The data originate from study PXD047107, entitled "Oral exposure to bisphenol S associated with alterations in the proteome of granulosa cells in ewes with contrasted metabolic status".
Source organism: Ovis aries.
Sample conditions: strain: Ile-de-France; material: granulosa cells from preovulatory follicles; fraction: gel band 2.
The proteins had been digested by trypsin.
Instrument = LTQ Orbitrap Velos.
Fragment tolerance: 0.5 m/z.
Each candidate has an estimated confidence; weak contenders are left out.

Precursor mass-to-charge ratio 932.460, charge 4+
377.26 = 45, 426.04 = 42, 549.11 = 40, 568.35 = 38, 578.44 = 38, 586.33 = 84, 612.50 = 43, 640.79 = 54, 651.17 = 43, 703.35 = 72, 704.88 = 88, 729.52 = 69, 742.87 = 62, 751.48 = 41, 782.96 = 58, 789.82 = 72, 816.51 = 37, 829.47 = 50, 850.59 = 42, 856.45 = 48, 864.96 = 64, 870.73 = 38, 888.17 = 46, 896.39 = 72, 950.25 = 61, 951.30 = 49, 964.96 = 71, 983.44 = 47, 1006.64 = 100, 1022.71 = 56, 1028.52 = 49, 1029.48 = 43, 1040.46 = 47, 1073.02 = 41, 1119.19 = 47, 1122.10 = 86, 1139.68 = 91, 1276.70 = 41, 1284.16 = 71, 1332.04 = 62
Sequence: TGPAASTLSDGAAAEALVESSEVAVIGFFKDVESDSAK
Match confidence: possible
Interpreted peaks:
y21++: 1122.10
b7: 586.33
y8: 850.59
y20++: 1073.02